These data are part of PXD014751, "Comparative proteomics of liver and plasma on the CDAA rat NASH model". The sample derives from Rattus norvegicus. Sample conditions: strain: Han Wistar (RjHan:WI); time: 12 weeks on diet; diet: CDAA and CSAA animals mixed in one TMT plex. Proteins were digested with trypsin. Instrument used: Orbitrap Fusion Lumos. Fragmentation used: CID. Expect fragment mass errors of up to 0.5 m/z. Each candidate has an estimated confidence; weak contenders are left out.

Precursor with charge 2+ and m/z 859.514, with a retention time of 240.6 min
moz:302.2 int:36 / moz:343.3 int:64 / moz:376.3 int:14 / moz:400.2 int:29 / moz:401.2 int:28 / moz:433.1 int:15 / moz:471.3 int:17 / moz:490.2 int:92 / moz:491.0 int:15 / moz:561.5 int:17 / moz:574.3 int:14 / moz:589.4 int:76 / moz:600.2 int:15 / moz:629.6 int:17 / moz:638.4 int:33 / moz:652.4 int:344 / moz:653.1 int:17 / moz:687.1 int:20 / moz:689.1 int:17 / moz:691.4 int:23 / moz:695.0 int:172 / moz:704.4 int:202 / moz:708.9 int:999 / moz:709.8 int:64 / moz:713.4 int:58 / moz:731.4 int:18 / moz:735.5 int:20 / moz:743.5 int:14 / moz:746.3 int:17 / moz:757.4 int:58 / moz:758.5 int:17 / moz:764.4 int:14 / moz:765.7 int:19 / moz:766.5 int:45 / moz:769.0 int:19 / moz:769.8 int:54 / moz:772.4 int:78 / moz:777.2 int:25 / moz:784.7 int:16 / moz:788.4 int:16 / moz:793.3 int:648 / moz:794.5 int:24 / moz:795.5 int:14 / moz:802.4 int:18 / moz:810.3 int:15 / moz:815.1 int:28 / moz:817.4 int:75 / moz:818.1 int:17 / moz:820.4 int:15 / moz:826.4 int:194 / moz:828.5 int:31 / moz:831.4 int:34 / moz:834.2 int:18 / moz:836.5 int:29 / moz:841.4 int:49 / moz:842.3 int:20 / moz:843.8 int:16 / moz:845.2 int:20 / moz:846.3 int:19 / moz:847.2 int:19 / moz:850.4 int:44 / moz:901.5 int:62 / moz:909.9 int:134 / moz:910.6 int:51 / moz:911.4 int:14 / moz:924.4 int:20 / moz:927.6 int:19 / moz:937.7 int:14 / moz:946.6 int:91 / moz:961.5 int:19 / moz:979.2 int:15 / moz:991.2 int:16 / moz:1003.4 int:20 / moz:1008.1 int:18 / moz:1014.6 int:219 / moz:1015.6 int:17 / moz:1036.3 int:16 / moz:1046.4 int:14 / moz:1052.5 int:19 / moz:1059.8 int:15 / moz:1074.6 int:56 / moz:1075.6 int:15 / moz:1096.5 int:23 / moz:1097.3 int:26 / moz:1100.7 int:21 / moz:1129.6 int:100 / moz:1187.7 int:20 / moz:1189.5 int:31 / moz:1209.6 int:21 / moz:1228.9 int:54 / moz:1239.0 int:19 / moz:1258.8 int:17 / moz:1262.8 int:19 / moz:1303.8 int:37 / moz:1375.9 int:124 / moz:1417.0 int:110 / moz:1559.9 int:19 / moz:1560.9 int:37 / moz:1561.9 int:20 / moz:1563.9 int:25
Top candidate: [+229.1629]-IFVDIEK[+229.1629]LPW, probability 99%
Chemical formula: C79[13C]8H134N14[15N]2O19
Matched intensity: 46%
Bonds covered: 8 of 9
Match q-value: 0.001
From protein: Glycogen phosphorylase, liver form (Pygl, P09811)
Protein positions: 353-362
Residues the ladder does not order: P9-W10
Annotated peaks: 302.2: y2+ | 343.3: b1+ | 490.2: b2+ | 589.4: b3+ | 652.4: b7++ | 704.4: b4+ | 708.9: b8++ | 772.4: y4+ | 901.5: y5+ | 946.6: b6+ | 1014.6: y6+ | 1015.6: y6+ isotope | 1129.6: y7+ | 1303.8: b7+ | 1375.9: y9+ | 1417.0: b8+